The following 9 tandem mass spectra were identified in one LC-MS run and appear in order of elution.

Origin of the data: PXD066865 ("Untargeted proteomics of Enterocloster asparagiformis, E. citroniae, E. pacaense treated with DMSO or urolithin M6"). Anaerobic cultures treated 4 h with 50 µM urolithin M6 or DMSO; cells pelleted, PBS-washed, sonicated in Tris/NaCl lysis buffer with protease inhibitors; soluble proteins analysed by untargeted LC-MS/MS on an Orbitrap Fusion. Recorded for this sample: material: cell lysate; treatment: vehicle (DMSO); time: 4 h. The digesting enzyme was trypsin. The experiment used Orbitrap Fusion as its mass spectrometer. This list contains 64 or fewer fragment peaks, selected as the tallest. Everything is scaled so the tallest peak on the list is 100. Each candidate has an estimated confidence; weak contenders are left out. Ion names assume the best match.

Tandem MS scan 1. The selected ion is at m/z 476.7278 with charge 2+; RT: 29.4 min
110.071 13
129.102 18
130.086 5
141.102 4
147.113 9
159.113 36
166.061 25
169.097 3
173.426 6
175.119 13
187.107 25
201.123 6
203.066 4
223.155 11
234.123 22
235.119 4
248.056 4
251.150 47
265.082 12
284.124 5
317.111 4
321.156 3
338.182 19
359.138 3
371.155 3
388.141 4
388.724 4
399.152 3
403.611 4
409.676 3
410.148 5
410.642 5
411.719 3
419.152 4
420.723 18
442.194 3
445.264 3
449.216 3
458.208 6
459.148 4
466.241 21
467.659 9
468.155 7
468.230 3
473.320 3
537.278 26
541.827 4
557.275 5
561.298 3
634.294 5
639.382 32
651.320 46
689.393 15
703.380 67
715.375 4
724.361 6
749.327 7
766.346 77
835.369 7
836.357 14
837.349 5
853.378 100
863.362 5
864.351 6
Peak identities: 175.119: y1 +R, 338.182: y2 +Y, 466.241: y3 +Q, 537.278: y4 +A, 651.320: y5 +N, 766.346: y6 +D, 853.378: y7 +S, 187.107: b2 +VS, 321.156: y2-NH3, 449.216: y3-NH3, 634.294: y5-NH3, 749.327: y6-NH3, 835.369: y7-H2O, 836.357: y7-NH3, 169.097: b2-H2O, 284.124: b3-H2O, 399.152: b4-NH3, 159.113: a2, 203.066: int SD, 317.111: int SDN
Best candidate: VSDNAQYR
P(correct): 99%
From protein: Tex-like protein N-terminal domain protein (CLOSTASPAR_00923, C0CVC0); Observed mass: 951.441 Da; Order not fixed by the main ion series: none

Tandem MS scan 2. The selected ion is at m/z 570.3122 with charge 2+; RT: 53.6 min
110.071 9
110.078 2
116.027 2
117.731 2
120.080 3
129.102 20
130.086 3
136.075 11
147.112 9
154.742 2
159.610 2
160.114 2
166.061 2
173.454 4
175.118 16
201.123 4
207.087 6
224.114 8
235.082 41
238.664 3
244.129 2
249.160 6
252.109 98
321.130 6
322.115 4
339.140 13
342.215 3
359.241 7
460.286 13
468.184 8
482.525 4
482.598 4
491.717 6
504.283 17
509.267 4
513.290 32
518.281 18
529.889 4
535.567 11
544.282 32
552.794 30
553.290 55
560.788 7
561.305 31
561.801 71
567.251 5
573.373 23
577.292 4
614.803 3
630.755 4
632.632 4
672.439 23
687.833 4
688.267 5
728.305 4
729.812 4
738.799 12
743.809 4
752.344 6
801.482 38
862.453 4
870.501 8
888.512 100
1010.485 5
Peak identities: 175.118: y1 +R, 359.241: y3 +AI, 460.286: y4 +T, 573.373: y5 +L, 672.439: y6 +V, 801.482: y7 +E, 888.512: y8 +S, 513.290: y9^2+ +H, 252.109: b2 +NH, 339.140: b3 +S, 468.184: b4 +E, 567.251: b5 +V, 342.215: y3-NH3, 870.501: y8-H2O, 504.283: y9-H2O^2+, 235.082: b2-NH3, 321.130: b3-H2O, 322.115: b3-NH3, 224.114: a2, 561.305: parent-H2O^2+, 561.801: parent-NH3^2+, 110.071: immonium H
Best candidate: NHSEVLTAIR
P(correct): 99%
From protein: FAD binding domain in molybdopterin dehydrogenase (CLOSTASPAR_00617, C0CUS8); Observed mass: 1138.610 Da; Order not fixed by the main ion series: A8-I9

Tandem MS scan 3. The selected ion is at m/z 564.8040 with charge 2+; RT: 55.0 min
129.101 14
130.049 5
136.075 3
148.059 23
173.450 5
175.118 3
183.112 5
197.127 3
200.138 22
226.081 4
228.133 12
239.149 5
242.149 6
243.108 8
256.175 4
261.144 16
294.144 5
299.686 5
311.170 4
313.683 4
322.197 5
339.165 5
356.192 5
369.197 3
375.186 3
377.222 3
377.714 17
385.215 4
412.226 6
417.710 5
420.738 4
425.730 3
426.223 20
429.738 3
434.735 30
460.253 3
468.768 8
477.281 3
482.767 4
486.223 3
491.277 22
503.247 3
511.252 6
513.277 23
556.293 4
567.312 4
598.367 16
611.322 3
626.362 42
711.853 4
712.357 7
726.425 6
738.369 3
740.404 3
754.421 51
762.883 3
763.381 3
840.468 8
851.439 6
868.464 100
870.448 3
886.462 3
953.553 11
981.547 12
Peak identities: 148.059: y1 +E, 261.144: y2 +I, 375.186: y3 +N, 503.247: y4 +Q, 256.175: b2 +VR, 385.215: b3 +E, 513.277: b4 +Q, 626.362: b5 +I, 313.683: b5^2+, 754.421: b6 +Q, 377.714: b6^2+, 868.464: b7 +N, 434.735: b7^2+, 981.547: b8 +I, 491.277: b8^2+, 130.049: y1-H2O, 486.223: y4-NH3, 239.149: b2-NH3, 369.197: b6-NH3^2+, 851.439: b7-NH3, 425.730: b7-H2O^2+, 426.223: b7-NH3^2+, 482.767: b8-NH3^2+, 598.367: a5, 726.425: a6, 840.468: a7, 953.553: a8, 556.293: parent-NH3^2+, 200.138: int NI-CO, 228.133: int NI, 242.149: int QI, 243.108: int QN, 356.192: int IQN
Best candidate: VREQIQNIE
P(correct): 99%
Observed mass: 1127.593 Da; Order not fixed by the main ion series: V1-R2

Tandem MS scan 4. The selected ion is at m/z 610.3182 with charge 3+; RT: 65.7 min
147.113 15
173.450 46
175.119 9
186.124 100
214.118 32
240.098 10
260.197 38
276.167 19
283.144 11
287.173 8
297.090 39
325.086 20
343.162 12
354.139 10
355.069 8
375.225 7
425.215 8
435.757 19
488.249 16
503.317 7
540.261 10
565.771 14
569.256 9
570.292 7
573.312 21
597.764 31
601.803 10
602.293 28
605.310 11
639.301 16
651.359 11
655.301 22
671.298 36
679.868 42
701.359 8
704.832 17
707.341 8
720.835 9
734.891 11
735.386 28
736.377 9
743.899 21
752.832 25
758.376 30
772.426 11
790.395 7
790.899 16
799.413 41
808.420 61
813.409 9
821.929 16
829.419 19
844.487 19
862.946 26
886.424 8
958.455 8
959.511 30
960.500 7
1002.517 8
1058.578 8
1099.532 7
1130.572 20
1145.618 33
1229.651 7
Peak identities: 147.113: y1 +K, 260.197: y2 +I, 375.225: y3 +D, 503.317: y4 +K, 844.487: y8, 959.511: y9 +D, 1058.578: y10 +V, 1145.618: y11 +S, 573.312: y11^2+, 651.359: y13^2+ +GV, 679.868: y14^2+ +G, 743.899: y15^2+ +Q, 808.420: y16^2+ +E, 214.118: b2 +NV, 343.162: b3 +E, 734.891: y15-H2O^2+, 735.386: y15-NH3^2+, 799.413: y16-H2O^2+, 186.124: a2
Best candidate: NVEQGGVSVDGNAVKDIK
P(correct): 99%
From protein: Tyrosine--tRNA ligase (tyrS, A0A3E2VIU5); Observed mass: 1827.933 Da; Order not fixed by the main ion series: N1-V2, G6-V7, G11-V14
Likely co-fragmented peptide: TSSNRILTEAGVNPDTR, charge 3, m/z 610.98; its peaks: 175.119: y1, 276.167: y2, 488.249: y4, 602.293: y5, 701.359: y6, 758.376: y7, 829.419: y8, 958.455: y9, 1002.517: b9, 1229.651: b12

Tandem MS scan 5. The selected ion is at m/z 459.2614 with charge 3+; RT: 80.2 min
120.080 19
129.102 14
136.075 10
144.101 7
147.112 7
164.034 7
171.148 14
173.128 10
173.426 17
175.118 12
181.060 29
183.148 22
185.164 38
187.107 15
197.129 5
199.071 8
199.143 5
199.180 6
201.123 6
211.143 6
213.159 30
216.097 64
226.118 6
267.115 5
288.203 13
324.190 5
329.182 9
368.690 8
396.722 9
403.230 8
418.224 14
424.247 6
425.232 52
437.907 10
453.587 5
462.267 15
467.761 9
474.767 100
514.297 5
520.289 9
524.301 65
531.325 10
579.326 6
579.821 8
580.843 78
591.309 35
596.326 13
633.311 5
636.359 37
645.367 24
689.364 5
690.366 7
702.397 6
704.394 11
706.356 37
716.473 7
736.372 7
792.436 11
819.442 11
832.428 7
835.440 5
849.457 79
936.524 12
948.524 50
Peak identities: 288.203: y2 +RI, 403.230: y3 +D, 531.325: y4 +K, 645.367: y5 +N, 792.436: y6 +F, 396.722: y6^2+, 849.457: y7 +G, 425.232: y7^2+, 948.524: y8 +V, 474.767: y8^2+, 524.301: y9^2+ +V, 580.843: y10^2+ +L, 216.097: b2 +SQ, 329.182: b3 +L, 514.297: y4-NH3, 832.428: y7-NH3, 636.359: y11-NH3^2+, 199.071: b2-NH3, 453.587: parent-NH3^3+, 171.148: int VV-CO, 185.164: int LV-CO, 199.143: int VV, 213.159: int LV, 120.080: immonium F
Best candidate: SQLVVGFNKDRI
P(correct): 99%
Observed mass: 1374.762 Da; Order not fixed by the main ion series: S1-Q2, R11-I12

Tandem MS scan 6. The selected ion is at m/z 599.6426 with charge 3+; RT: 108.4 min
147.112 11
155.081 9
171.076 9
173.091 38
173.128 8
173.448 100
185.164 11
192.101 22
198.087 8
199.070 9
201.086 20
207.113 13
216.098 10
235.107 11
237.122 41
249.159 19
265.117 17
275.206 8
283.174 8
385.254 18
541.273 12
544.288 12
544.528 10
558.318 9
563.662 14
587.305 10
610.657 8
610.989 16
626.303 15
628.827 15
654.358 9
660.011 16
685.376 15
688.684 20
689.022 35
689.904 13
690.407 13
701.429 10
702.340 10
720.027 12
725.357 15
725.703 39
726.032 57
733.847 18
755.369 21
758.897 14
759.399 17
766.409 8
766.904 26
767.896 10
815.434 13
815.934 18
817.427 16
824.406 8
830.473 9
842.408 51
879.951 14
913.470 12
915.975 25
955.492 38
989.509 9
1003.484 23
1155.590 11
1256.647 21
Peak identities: 147.112: y1 +K, 275.206: y2 +K, 755.369: y6, 842.408: y7 +S, 955.492: y8 +I, 1155.590: y10 +SI, 1256.647: y11 +T, 628.827: y11^2+, 685.376: y12^2+ +I, 766.904: y13^2+ +Y, 817.427: y14^2+ +T, 265.117: b2 +YT, 541.273: b4 +YI, 824.406: b7-H2O, 237.122: a2
Best candidate: YTYITSIISGC[+58.0055]YVKK
P(correct): 90%
From protein: Ferrous iron transport protein B (feoB, A0A3E2VMJ9); Observed mass: 1795.906 Da

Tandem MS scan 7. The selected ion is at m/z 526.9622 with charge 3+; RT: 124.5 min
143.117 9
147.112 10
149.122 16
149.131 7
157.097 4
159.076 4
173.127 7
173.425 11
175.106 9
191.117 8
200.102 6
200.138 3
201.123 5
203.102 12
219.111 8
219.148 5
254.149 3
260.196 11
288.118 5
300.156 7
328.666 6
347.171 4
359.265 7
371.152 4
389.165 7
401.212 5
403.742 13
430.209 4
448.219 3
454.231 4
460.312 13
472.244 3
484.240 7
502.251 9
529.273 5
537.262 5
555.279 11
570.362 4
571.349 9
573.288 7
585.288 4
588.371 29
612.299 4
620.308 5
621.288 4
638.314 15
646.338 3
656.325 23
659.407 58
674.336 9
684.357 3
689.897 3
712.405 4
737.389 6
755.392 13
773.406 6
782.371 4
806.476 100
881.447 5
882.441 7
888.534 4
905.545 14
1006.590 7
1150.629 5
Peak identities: 147.112: y1 +K, 260.196: y2 +L, 359.265: y3 +V, 460.312: y4 +T, 588.371: y5 +Q, 659.407: y6 +A, 806.476: y7 +F, 403.742: y7^2+, 905.545: y8 +V, 1006.590: y9 +T, 203.102: b2 +TT, 389.165: b4 +GE, 502.251: b5 +I, 573.288: b6 +A, 674.336: b7 +T, 773.406: b8 +V, 570.362: y5-H2O, 571.349: y5-NH3, 371.152: b4-H2O, 484.240: b5-H2O, 555.279: b6-H2O, 656.325: b7-H2O, 755.392: b8-H2O, 175.106: a2, 646.338: a7, 159.076: int TG, 173.127: int TV-CO, 191.117: int FA-CO, 200.102: int AQ, 201.123: int TV, 219.111: int FA, 288.118: int TGE, 300.156: int GEI, 347.171: int FAQ, 448.219: int FAQT
Best candidate: TTGEIATVFAQTVLK
P(correct): 99%
From protein: Uncharacterized protein (ABID13_002891, A0A3E2VS04); Observed mass: 1577.865 Da; Order not fixed by the main ion series: G3-E4

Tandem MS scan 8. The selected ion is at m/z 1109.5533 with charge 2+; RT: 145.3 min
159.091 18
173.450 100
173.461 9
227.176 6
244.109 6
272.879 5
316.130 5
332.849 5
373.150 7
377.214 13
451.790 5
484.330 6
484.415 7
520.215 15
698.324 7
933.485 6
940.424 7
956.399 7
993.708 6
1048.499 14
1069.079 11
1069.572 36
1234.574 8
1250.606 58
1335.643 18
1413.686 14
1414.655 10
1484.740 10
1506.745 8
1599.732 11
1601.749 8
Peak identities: 377.214: y3 +TTR, 933.485: y8, 1048.499: y9 +D, 1234.574: y10 +W, 1335.643: y11 +T, 227.176: b2 +IL, 1414.655: b12, 159.091: immonium W
Best candidate: ILLDEEGLTWDEAWAVTTR
P(correct): 90%
From protein: Alpha-1,4 glucan phosphorylase (glgP, C0D3N1); Observed mass: 2217.092 Da; Order not fixed by the main ion series: L3-L8, A13-V16, T17-R19

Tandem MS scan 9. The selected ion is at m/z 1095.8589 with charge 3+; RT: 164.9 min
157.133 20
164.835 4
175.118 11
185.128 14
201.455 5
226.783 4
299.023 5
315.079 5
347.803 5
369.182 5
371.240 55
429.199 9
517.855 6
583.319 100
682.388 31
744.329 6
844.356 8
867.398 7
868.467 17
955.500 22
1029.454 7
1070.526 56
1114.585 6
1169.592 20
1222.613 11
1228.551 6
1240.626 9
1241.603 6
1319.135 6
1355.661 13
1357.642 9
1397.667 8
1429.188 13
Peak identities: 175.118: y1 +R, 371.240: y3 +PV, 583.319: y5 +PD, 682.388: y6 +V, 868.467: y7 +W, 955.500: y8 +S, 1070.526: y9 +D, 1169.592: y10 +V, 1240.626: y11 +A, 1355.661: y12 +D, 1429.188: y25^2+, 185.128: b2 +AL, 429.199: b4 +ED, 1029.454: b9, 1222.613: y11-H2O, 157.133: a2
Best candidate: ALEDPTSEWGDKVLELM[+15.9949]DAVDSWVPDPVR
P(correct): 90%
From protein: Elongation factor Tu (tuf, A0ABV1DF22); Observed mass: 3284.555 Da; Order not fixed by the main ion series: A1-L2, E3-D4, P5-W9, G10-M17, P25-D26, P27-V28